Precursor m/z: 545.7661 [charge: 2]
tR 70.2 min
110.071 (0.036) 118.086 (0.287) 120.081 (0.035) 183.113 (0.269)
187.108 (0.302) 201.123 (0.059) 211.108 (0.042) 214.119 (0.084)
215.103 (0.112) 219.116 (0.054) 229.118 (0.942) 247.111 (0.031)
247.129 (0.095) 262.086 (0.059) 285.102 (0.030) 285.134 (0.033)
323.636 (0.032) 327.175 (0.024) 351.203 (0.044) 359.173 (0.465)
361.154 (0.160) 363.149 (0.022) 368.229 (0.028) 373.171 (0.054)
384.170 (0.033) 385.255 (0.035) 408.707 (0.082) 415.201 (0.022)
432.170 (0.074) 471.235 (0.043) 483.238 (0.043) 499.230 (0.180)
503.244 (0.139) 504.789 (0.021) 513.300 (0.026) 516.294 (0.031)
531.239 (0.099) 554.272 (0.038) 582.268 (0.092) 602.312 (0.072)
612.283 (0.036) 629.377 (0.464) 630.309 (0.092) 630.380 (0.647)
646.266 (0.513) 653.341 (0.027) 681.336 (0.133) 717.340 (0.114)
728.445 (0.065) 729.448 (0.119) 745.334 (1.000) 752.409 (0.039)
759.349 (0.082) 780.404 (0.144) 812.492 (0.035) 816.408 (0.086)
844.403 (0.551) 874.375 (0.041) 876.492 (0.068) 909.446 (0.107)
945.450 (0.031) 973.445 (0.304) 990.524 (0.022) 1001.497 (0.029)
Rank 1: DVFHM(ox)VVEV (0.99)
PTMs: oxidation on M5 | Precursor error: +1.1 ppm | Matched intensity: 62% | Backbone bonds with an ion: 6 of 8 | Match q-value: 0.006 | Protein: Inorganic pyrophosphatase (PPA1, Q15181) | Position in protein: 42-50 | Order taken from the database: D1-V2, F3-H4
Peak identities: 110.071 -> immonium H, 118.086 -> y1, 120.081 -> immonium F, 187.108 -> a2, 215.103 -> b2, 219.116 -> M(ox)V-CO internal, 229.118 -> y2-H2O, 247.111 -> M(ox)V internal, 247.129 -> y2, 285.102 -> HM(ox) internal, 285.134 -> FH internal, 323.636 -> b5^2, 373.171 -> b6^2, 384.170 -> HM(ox)V internal, 432.170 -> FHM(ox) internal, 471.235 -> a4, 483.238 -> HM(ox)VV internal, 499.230 -> b4, 531.239 -> VFHM(ox) internal, 582.268 -> b5-CH4SO, 646.266 -> b5, 681.336 -> b6-CH4SO, 717.340 -> a6, 745.334 -> b6, 780.404 -> b7-CH4SO, 816.408 -> a7, 844.403 -> b7, 909.446 -> b8-CH4SO, 945.450 -> a8, 973.445 -> b8
Probable co-eluting peptide: VNM(ox)VPFPRL (2+), giving 214.119 -> b2, 361.154 -> b3, 385.255 -> y3, 629.377 -> y5, 728.445 -> y6

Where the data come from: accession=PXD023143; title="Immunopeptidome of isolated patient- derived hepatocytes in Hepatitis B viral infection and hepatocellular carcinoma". In terms of species, the sample is from Homo sapiens. The sample: extract: HLA-I bound peptides (immunoprecipitation). Was there a digestion step? No, the peptides were measured without protease treatment. Spectra were recorded on Orbitrap Fusion Lumos using HCD fragmentation.